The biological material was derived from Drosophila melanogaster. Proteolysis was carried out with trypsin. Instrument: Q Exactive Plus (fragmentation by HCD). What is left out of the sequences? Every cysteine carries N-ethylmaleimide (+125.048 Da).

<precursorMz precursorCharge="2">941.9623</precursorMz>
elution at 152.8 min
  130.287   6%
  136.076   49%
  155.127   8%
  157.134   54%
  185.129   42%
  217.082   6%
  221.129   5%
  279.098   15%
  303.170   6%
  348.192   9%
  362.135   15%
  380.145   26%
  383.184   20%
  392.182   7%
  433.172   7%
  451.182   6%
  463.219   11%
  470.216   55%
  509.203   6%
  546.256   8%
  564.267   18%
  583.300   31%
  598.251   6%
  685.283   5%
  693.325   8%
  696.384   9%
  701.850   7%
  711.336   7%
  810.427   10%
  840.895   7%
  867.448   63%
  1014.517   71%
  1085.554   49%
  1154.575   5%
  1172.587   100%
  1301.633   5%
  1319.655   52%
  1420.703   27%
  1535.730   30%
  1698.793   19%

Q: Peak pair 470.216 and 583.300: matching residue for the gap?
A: They sit 113.084 apart, and that matches leucine or isoleucine (L/I) (residue mass 113.084).

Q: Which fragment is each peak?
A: 155.127 = y1 +K[Label:13C(6)15N(2)] | 383.184 = y2 +C | 470.216 = y3 +S | 583.300 = y4 +L | 696.384 = y5 +I | 810.427 = y6 +N | 867.448 = y7 +G | 1014.517 = y8 +F | 1085.554 = y9 +A | 1172.587 = y10 +S | 1319.655 = y11 +F | 1420.703 = y12 +T | 1535.730 = y13 +D | 1698.793 = y14 +Y | 185.129 = b2 +AI | 348.192 = b3 +Y | 463.219 = b4 +D | 564.267 = b5 +T | 711.336 = b6 +F | 1154.575 = y10-H2O | 1301.633 = y11-H2O | 701.850 = y12-H2O^2 | 840.895 = y14-H2O^2 | 546.256 = b5-H2O | 693.325 = b6-H2O | 157.134 = a2 | 217.082 = internal-DT | 279.098 = internal-YD | 362.135 = internal-YDT-H2O | 380.145 = internal-YDT | 392.182 = internal-IYD | 451.182 = internal-DTFS | 136.076 = imm. Y

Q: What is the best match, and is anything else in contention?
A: AIYDTFSAFGNILSCK[Label:13C(6)15N(2)] [almost certain]